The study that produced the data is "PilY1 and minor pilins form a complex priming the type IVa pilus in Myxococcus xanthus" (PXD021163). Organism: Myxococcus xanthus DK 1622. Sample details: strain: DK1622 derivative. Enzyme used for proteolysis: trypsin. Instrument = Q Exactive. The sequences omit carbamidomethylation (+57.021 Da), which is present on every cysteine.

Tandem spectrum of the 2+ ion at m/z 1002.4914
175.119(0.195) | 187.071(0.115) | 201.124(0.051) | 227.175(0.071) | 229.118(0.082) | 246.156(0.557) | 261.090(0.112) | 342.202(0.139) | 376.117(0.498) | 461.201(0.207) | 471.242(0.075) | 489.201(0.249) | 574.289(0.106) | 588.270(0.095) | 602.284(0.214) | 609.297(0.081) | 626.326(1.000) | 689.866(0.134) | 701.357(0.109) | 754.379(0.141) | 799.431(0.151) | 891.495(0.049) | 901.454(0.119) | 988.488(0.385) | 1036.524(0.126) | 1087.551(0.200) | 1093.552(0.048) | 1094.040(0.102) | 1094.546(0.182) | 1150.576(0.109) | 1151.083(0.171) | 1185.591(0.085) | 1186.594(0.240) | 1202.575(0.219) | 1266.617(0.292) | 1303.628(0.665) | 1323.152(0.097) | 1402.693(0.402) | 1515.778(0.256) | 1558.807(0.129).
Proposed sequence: MEDILVTDVSFQPPADAR
Estimated confidence: 0.99
Modified residues: none | Monoisotopic mass: 2002.9670 Da | Precursor mass error: +0.6 ppm | Protein: Uncharacterized protein (MXAN_1360, Q1DCK6) | Protein's organism: Myxococcus xanthus | Precursor neutral mass: 2002.968 Da | Order taken from the database: M1-E2, P13-D16
What each peak is:
| m/z | ion |
|---|---|
| 175.119 | y1 +R |
| 246.156 | y2 +A |
| 626.326 | y6 |
| 754.379 | y7 +Q |
| 901.454 | y8 +F |
| 988.488 | y9 +S |
| 1087.551 | y10 +V |
| 1202.575 | y11 +D |
| 1303.628 | y12 +T |
| 1402.693 | y13 +V |
| 1515.778 | y14 +L |
| 261.090 | b2 +ME |
| 376.117 | b3 +D |
| 489.201 | b4 +I |
| 602.284 | b5 +L |
| 701.357 | b6 +V |
| 609.297 | y6-NH3 |
| 574.289 | a5 |
| 187.071 | int(AD) |
| 201.124 | int(VT) |
| 227.175 | int(IL) |
| 229.118 | int(DI) |
| 342.202 | int(DIL) |
| 471.242 | int(EDIL) |